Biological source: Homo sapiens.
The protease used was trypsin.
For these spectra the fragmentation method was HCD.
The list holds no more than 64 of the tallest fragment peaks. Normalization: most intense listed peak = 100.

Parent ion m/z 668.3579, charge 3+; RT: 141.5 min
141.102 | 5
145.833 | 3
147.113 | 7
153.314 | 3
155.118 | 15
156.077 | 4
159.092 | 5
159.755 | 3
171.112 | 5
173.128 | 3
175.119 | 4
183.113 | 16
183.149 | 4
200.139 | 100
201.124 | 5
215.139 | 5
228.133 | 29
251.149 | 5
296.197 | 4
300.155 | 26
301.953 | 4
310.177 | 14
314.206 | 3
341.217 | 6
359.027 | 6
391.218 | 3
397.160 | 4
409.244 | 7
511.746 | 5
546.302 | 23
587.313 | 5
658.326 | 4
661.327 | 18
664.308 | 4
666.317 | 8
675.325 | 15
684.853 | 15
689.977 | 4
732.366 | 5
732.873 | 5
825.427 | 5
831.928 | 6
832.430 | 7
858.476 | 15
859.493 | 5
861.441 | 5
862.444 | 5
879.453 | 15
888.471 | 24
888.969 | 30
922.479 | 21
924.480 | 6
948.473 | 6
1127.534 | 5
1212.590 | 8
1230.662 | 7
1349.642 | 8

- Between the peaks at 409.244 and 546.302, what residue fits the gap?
  The peaks are 137.058 apart, matching histidine (H) with residue mass 137.059.

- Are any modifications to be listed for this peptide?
  Yes. Reportable: deamidation on N13.

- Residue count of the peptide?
  It contains 17 residues.

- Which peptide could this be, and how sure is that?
  - NILSILHTYSSLN(+0.98)HVYK [very strong]

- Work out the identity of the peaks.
  147.113 y1; 310.177 y2; 409.244 y3; 546.302 y4; 661.327 y5; 861.441 y7; 948.473 y8; 1212.590 y10; 1349.642 y11; 675.325 y11^2; 831.928 y14^2; 888.471 y15^2; 228.133 b2; 341.217 b3; 666.317 y11-H2O^2; 879.453 y15-H2O^2; 200.139 a2; 173.128 internal LS-CO; 183.113 internal LS-H2O; 201.124 internal LS; 251.149 internal LH; 296.197 internal ILS-H2O; 314.206 internal ILS; 832.430 y14^2+i; 862.444 y7+i; 888.969 y15^2+i

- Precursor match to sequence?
  The m/z calculates to 668.3581, so the error is -0.3 ppm.

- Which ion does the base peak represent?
  The peak at m/z 200.139 comes from a2, that is, the first 2 residues (NI), charge 1+, minus CO.